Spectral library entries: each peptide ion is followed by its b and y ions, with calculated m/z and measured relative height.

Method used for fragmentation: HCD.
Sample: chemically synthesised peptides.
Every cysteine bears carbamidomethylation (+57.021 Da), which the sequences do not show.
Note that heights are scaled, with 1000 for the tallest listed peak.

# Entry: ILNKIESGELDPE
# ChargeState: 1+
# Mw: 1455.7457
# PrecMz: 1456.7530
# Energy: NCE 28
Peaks
1309.700: 10 [b12]
1230.585: 20 [y11]
1212.647: 1000 [b11]
1116.542: 30 [y10]
1097.620: 190 [b10]
988.447: 10 [y9]
984.536: 180 [b9]
875.363: 20 [y8]
855.493: 40 [b8]
798.472: 120 [b7]
711.440: 240 [b6]
582.397: 210 [b5]
469.313: 130 [b4]
341.218: 40 [b3]
245.113: 20 [y2]
227.175: 30 [b2]

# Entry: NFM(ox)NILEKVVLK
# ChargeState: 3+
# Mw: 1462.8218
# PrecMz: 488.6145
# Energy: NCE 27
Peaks
1055.682: 20 [y9]
941.639: 30 [y8]
828.555: 190 [y7]
715.471: 140 [y6]
675.397: 470 [y11 2+]
636.281: 60 [b5]
601.862: 1000 [y10 2+]
586.429: 80 [y5]
553.289: 30 [b9 2+]
528.345: 380 [y9 2+]
523.197: 30 [b4]
503.755: 20 [b8 2+]
471.323: 40 [y8 2+]
458.334: 80 [y4]
414.781: 140 [y7 2+]
409.154: 50 [b3]
359.265: 90 [y3]
358.239: 40 [y6 2+]
293.718: 40 [y5 2+]
262.119: 110 [b2]
260.197: 140 [y2]
147.113: 170 [y1]

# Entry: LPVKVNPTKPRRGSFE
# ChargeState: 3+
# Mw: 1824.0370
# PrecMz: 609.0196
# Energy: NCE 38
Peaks
1288.676: 10 [y11]
1174.633: 30 [y10]
856.484: 250 [y15 2+]
807.957: 610 [y14 2+]
758.423: 1000 [y13 2+]
694.376: 650 [y12 2+]
644.841: 320 [y11 2+]
595.283: 20 [y5]
587.820: 180 [y10 2+]
488.770: 10 [y8 2+]
310.213: 10 [b3]
211.144: 140 [b2]
148.060: 30 [y1]

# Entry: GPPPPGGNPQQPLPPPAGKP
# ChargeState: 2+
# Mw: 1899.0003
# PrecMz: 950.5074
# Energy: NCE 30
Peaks
1745.933: 150 [y18]
1648.881: 270 [y17]
1551.828: 200 [y16]
1528.791: 50 [b16]
1454.775: 40 [y15]
1340.732: 40 [y13]
1226.689: 240 [y12]
1001.578: 200 [y10]
921.997: 110 [y19 2+]
899.437: 180 [b10]
873.470: 1000 [y18 2+]
824.944: 300 [y17 2+]
776.418: 40 [y16 2+]
771.378: 30 [b9]
674.326: 150 [b8]
560.283: 60 [b7]
503.261: 80 [b6]
446.240: 30 [b5]
372.224: 60 [y4]
349.187: 240 [b4]
252.134: 430 [b3]
155.081: 740 [b2]

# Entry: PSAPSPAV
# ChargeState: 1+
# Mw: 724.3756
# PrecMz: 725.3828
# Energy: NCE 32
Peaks
608.304: 80 [b7]
541.298: 180 [y6]
470.261: 590 [y5]
440.214: 230 [b5]
373.208: 120 [y4]
353.182: 190 [b4]
286.176: 1000 [y3]
256.129: 300 [b3]
189.123: 30 [y2]
185.092: 100 [b2]

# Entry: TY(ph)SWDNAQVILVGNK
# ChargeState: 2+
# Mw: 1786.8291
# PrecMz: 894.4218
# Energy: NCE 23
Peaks
1470.667: 270 [b12]
1443.759: 440 [y13]
1371.598: 170 [b11]
1356.727: 190 [y12]
1258.514: 230 [b10]
1170.648: 440 [y11]
1145.430: 230 [b9]
1055.621: 320 [y10]
1046.362: 70 [b8]
941.578: 180 [y9]
918.303: 70 [b7]
870.541: 320 [y8]
742.482: 250 [y7]
733.223: 160 [b5]
643.414: 460 [y6]
618.196: 70 [b4]
530.330: 610 [y5]
432.117: 320 [b3]
417.246: 460 [y4]
345.085: 580 [b2]
318.177: 1000 [y3]
147.113: 70 [y1]

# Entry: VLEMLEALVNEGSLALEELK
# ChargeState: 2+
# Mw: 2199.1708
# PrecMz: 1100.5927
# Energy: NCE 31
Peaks
1727.943: 90 [y16]
1614.859: 310 [y15]
1485.816: 440 [y14]
1414.779: 430 [y13]
1301.695: 920 [y12]
1202.626: 1000 [y11]
1088.583: 280 [y10]
998.559: 110 [b9]
959.541: 660 [y9]
902.519: 180 [y8]
899.491: 200 [b8]
815.487: 150 [y7]
786.407: 540 [b7]
715.370: 210 [b6]
702.403: 480 [y6]
631.366: 510 [y5]
586.327: 180 [b5]
518.282: 410 [y4]
473.243: 280 [b4]
389.239: 150 [y3]
342.202: 780 [b3]
260.197: 220 [y2]
213.160: 620 [b2]
147.113: 160 [y1]

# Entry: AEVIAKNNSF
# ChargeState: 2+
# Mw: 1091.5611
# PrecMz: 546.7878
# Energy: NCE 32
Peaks
892.489: 190 [y8]
840.457: 30 [b8]
793.420: 420 [y7]
680.336: 550 [y6]
609.299: 220 [y5]
481.204: 50 [y4]
420.732: 30 [b8 2+]
413.239: 30 [b4]
397.214: 20 [y7 2+]
300.155: 340 [b3]
253.118: 150 [y2]
201.087: 1000 [b2]
166.086: 250 [y1]

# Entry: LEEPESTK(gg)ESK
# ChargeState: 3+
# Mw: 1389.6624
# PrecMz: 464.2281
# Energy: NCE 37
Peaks
922.448: 440 [y7]
793.405: 770 [y6]
786.352: 100 [b7]
706.373: 300 [y5]
605.325: 510 [y4]
510.254: 410 [y8 2+]
469.229: 110 [b4]
372.177: 290 [b3]
363.187: 380 [y3]
243.134: 1000 [b2]
234.145: 560 [y2]
147.113: 250 [y1]

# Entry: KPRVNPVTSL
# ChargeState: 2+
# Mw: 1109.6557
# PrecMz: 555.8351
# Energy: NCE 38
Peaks
982.568: 100 [y9]
979.568: 20 [b9]
892.536: 80 [b8]
885.515: 20 [y8]
791.489: 330 [b7]
692.420: 80 [b6]
595.367: 920 [b5]
516.303: 30 [y5]
490.288: 30 [b9 2+]
481.325: 30 [b4]
446.772: 70 [b8 2+]
396.248: 200 [b7 2+]
382.256: 920 [b3]
346.714: 1000 [b6 2+]
320.182: 60 [y3]
298.187: 200 [b5 2+]
226.155: 10 [b2]
219.134: 460 [y2]
132.102: 230 [y1]

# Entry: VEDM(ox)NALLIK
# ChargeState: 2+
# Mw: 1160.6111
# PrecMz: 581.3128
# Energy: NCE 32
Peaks
1062.550: 357 [y9]
933.507: 1000 [y8]
818.480: 190 [y7]
789.345: 71 [b7]
676.261: 71 [b6]
671.445: 393 [y6]
557.402: 202 [y5]
531.779: 71 [y9 2+]
486.365: 238 [y4]
467.257: 60 [y8 2+]
409.744: 36 [y7 2+]
373.281: 357 [y3]
344.145: 167 [b3]
260.197: 393 [y2]
229.118: 560 [b2]
147.113: 524 [y1]

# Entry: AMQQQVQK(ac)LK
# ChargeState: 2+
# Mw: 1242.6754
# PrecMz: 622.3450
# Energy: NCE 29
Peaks
1041.605: 380 [y8]
984.493: 160 [b8]
913.547: 680 [y7]
785.488: 680 [y6]
657.429: 800 [y5]
587.261: 80 [b5]
586.826: 50 [y9 2+]
558.361: 1000 [y4]
521.306: 200 [y8 2+]
459.202: 180 [b4]
430.302: 790 [y3]
331.143: 440 [b3]
260.197: 670 [y2]
203.085: 530 [b2]
147.113: 830 [y1]